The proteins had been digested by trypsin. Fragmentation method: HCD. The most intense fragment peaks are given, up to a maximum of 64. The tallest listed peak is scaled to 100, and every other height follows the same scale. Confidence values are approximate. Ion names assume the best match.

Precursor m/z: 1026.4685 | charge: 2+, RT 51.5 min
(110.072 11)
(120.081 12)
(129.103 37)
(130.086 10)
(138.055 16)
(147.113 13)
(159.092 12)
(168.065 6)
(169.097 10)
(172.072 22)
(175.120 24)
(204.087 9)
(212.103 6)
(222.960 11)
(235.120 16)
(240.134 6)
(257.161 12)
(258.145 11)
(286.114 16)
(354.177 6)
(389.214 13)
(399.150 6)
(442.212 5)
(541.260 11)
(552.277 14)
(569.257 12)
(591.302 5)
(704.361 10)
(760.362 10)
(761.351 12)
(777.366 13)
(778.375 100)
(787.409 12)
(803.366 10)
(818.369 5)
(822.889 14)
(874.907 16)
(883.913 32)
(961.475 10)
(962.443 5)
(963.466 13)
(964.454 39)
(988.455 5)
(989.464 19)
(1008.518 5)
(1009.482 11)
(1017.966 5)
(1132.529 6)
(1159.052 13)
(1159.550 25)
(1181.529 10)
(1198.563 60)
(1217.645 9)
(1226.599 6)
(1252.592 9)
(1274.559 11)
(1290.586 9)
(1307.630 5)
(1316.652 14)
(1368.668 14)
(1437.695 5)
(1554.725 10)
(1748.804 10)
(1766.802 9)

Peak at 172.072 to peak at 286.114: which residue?
For a gap of 114.042, the match is asparagine (N), with residue mass 114.043.

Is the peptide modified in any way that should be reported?
Yes, specifically deamidation on N5.

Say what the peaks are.
imm. H 110.072 | y1-H2O 129.103 | y1-NH3 130.086 | y1 147.113 | imm. W 159.092 | b2 172.072 | int NP 212.103 | int PH 235.120 | y2-H2O 257.161 | y2-NH3 258.145 | b3 286.114 | y3 389.214 | int PN[Deamidated]GE 399.150 | y4 552.277 | int PN[Deamidated]GEGL 569.257 | y6-H2O 760.362 | y6-NH3 761.351 | y6 778.375 | y15-H2O(2+) 874.907 | y15(2+) 883.913 | y7 964.454 | y9-NH3 1181.529 | y9 1198.563 | b12 1274.559 | y11 1368.668 | y13 1554.725 | y15-H2O 1748.804 | y15 1766.802

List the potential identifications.
NGNPN[Deamidated]GEGLPHWPEYNQK
How sure: secure
Runners-up: none close

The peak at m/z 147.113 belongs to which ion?
The peak at m/z 147.113 is assigned to y1, which represents the last residue (K), charge 1+.

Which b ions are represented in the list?
b2, b3 and b12.

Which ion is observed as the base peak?
m/z 778.375 is due to y6, that is, the last 6 residues (PEYNQK), charge 1+.

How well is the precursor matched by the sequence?
The calculated m/z equals 1026.4639; accordingly, the error equals +4.4 ppm.